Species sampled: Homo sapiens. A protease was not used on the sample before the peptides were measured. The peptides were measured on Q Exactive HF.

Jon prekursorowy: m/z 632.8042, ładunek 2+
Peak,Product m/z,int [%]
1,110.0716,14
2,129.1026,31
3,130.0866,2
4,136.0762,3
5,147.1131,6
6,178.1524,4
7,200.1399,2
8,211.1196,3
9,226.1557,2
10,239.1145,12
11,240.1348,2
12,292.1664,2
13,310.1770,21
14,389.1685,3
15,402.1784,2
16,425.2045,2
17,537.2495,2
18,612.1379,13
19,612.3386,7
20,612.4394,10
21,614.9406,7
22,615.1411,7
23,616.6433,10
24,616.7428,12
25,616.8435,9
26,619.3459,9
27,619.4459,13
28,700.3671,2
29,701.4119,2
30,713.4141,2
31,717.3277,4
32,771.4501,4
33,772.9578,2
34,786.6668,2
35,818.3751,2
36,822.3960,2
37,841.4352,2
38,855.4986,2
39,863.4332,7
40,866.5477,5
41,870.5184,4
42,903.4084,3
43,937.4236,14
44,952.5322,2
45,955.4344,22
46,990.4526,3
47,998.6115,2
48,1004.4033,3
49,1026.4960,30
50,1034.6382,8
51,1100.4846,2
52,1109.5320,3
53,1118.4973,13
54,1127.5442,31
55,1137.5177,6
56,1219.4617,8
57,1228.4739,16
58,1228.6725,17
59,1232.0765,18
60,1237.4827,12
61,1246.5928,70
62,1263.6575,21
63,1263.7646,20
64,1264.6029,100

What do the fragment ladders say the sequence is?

The uncharged mass of the precursor at m/z 632.8042 (2+) is 1263.594 Da.

y series (read from the C-terminus; start 19.018, water plus a proton):
y1 147.1131: +128.0953 = K
y2 310.1770: +163.0639 = Y
y3 425.2045: +115.0275 = D
y5 700.3671: +275.1626 = a gap, perhaps F + K
y6 863.4332: +163.0661 = Y
y7 1026.4960: +163.0628 = Y
y8 1127.5442: +101.0482 = T
Step from the final y ion to the whole peptide (MH+): 137.06 = H

b ladder as read from the N-terminus, with a proton (1.007) as the base:
b2 239.1145: +238.1072 = a gap, perhaps H + T
b3 402.1784: +163.0639 = Y
b(n) 955.4344: +553.2560 = a gap of unknown composition
b(n) 1118.4973: +163.0629 = Y
Remainder from the last b ion to MH+ minus water: 128.09 = K

Together the steps give HTYY<gap 275.1626>DYK, with each open stretch written as its mass.

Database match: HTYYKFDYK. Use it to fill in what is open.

KF accounts for the 275.1626 gap (calc. 275.163).
Total: 1263.592 Da calculated, 1263.594 Da from the precursor.

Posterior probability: 0.99
Fragment assignments: [(147.1131, "y1"), (310.1770, "y2"), (425.2045, "y3"), (700.3671, "y5"), (863.4332, "y6"), (1026.4960, "y7"), (1127.5442, "y8"), (239.1145, "b2"), (402.1784, "b3"), (955.4344, "b7"), (1118.4973, "b8"), (129.1026, "y1-H2O"), (130.0866, "y1-NH3"), (292.1664, "y2-H2O"), (1109.5320, "y8-H2O"), (822.3960, "b6-H2O"), (937.4236, "b7-H2O"), (1100.4846, "b8-H2O"), (211.1196, "a2"), (1264.6029, "precursor"), (110.0716, "Imm-H"), (136.0762, "Imm-Y")]